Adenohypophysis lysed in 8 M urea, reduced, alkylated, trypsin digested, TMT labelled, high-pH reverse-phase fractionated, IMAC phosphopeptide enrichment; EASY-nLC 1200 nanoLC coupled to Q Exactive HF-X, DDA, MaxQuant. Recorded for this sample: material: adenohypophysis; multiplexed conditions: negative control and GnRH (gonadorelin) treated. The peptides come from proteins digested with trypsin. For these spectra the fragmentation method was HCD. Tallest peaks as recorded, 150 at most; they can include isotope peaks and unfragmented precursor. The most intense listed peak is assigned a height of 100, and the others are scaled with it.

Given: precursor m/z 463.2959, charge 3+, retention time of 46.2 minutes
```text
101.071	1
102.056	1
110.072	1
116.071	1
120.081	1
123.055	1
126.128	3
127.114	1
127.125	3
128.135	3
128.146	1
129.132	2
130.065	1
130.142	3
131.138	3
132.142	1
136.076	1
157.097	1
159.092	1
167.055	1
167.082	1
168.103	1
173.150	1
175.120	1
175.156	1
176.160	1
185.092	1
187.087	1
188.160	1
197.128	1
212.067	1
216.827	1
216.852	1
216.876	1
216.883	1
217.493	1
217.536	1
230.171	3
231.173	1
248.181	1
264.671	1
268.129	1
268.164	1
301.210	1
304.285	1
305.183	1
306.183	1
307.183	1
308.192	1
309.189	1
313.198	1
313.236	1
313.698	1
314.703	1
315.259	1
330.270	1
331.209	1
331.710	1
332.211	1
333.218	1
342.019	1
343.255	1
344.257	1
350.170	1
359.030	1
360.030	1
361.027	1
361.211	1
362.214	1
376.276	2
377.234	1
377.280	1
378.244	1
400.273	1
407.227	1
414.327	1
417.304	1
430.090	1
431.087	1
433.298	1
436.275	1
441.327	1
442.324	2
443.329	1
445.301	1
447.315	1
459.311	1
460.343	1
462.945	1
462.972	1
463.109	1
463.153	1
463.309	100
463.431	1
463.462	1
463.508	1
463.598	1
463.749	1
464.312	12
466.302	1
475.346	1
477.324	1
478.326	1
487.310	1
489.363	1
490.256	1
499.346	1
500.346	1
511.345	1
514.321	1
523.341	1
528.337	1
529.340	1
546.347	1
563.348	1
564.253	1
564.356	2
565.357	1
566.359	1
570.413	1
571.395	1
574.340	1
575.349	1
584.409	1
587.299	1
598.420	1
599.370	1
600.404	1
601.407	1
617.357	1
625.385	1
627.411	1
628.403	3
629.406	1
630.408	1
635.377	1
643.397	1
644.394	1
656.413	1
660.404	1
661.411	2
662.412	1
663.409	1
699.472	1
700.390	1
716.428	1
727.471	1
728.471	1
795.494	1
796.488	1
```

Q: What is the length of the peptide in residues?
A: It has 8 residues.

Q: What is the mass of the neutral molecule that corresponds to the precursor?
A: 1386.866 Da, i.e. (m/z − 1.00728) × 3.

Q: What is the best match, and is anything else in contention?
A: [TMT6plex]-LVWVPSTK[TMT6plex] (99%)

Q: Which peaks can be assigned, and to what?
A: reporter ion (126.128), reporter ion (127.125), reporter ion (128.135), reporter ion (129.132), reporter ion (130.142), reporter ion (131.138), reporter ion isotope (132.142), internal PS-CO (157.097), immonium W (159.092), internal PS-H2O (167.082), internal PS (185.092), internal VP (197.128), tag ion (230.171), tag ion isotope (231.173), a(1) (315.259), y(4)²⁺ (331.209), y(4)²⁺ isotope (331.710), y(4)²⁺ 2nd isotope (332.211), b(1) (343.255), b(1) isotope (344.257), y(1) (376.276), y(1) isotope (377.280), a(2) (414.327), b(2) (442.324), b(2) isotope (443.329), y(2)-H2O (459.311), y(2) (477.324), y(2) isotope (478.326), y(3)-H2O (546.347), y(3) (564.356), y(3) isotope (565.357), y(3) 2nd isotope (566.359), a(3) (600.404), a(3) isotope (601.407), b(3) (628.403), b(3) isotope (629.406), b(3) 2nd isotope (630.408), y(4)-H2O (643.397), y(4) (661.411), y(4) isotope (662.412), y(4) 2nd isotope (663.409), a(4) (699.472), b(4) (727.471), b(4) isotope (728.471)

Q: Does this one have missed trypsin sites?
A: No missed sites.

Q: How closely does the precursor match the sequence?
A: The calculated value is m/z 463.2953, and the resulting error is +1.3 ppm.

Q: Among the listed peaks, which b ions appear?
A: b1, b2, b3 and b4.

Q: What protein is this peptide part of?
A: Myosin-9 (Myh9, Q62812), residues 31 to 38.